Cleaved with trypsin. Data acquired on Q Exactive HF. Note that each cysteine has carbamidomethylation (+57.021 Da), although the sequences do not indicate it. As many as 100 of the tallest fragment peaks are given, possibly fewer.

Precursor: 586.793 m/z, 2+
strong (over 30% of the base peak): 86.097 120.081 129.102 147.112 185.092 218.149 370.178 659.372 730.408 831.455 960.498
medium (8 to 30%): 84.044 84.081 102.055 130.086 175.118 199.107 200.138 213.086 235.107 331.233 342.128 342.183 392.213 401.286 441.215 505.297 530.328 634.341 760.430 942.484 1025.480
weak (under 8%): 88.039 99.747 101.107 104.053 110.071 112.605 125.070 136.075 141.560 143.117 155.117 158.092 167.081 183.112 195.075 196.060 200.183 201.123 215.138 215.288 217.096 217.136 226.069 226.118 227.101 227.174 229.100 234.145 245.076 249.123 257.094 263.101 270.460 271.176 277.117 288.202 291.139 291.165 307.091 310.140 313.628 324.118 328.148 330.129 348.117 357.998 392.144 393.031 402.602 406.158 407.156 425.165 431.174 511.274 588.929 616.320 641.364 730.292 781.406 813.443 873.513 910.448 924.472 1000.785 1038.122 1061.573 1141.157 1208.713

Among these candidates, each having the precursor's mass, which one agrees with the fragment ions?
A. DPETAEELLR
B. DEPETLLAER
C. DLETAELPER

A: DPETAEELLR. Counting the matched b and y ions gives 10 for A, 4 for B and 1 for C.

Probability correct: 99%
Ions assigned: immonium E-H2O 84.04, immonium L/I 86.10, a1 88.04, immonium E 102.06, y1-NH3 158.09, y1 175.12, a2 185.09, b2-H2O 195.08, internal-PE-CO 199.11, b2 213.09, internal-PE 227.10, internal-LL 227.17, y2-NH3 271.18, y2 288.20, internal-PET-H2O 310.14, b3-H2O 324.12, internal-PET 328.15, internal-AEE 330.13, b3 342.13, y3 401.29, b4-H2O 425.17, internal-ETAE 431.17, y4 530.33, y5-H2O 641.36, y5 659.37, y6 730.41, y7-H2O 813.44, y7 831.46, y8-H2O 942.48, y8 960.50
Probably co-isolated: FDEFEITGSK, 2+, precursor 586.78. Ions: y1 147.11, y2 234.15, b2 263.10, y3 291.17, b3 392.14, y4 392.21, y5 505.30, y6 634.34, y7 781.41, y8 910.45, y9 1025.48